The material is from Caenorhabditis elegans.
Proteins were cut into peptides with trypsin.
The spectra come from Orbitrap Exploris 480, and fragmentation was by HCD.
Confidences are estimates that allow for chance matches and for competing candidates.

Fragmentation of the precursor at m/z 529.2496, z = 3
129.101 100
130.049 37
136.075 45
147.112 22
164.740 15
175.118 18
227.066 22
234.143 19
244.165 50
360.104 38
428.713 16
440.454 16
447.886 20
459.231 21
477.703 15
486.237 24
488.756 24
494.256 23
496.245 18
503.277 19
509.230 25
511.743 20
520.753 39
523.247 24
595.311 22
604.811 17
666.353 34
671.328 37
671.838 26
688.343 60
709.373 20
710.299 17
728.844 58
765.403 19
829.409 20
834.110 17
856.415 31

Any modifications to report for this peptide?
Yes. Modification list: acetylation on the N-terminus.

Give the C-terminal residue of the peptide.
It is lysine (K).

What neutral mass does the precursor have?
That works out to 1584.727 Da: (m/z − 1.00728) × 3.

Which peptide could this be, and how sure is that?
1. [+42.0106]-SDDEIKSEHVQEK	firm, 99%

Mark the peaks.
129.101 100 y1-H2O
130.049 37 b1
136.075 45 unknown
147.112 22 y1
164.740 15 unknown
175.118 18 unknown
227.066 22 b2-H2O
234.143 19 unknown
244.165 50 unknown
360.104 38 b3
428.713 16 y7^2+
440.454 16 unknown
447.886 20 unknown
459.231 21 unknown
477.703 15 unknown
486.237 24 unknown
488.756 24 unknown
494.256 23 unknown
496.245 18 unknown
503.277 19 y4
509.230 25 unknown
511.743 20 unknown
520.753 39 unknown
523.247 24 parent-H2O^3+
595.311 22 unknown
604.811 17 y10-H2O^2+
666.353 34 unknown
671.328 37 y11^2+
671.838 26 unknown
688.343 60 unknown
709.373 20 unknown
710.299 17 unknown
728.844 58 y12^2+
765.403 19 unknown
829.409 20 unknown
834.110 17 unknown
856.415 31 y7

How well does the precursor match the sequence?
The error is +0.1 ppm, given a calculated m/z of 529.2495.

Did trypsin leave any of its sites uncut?
Yes; the enzyme missed 1, after K6.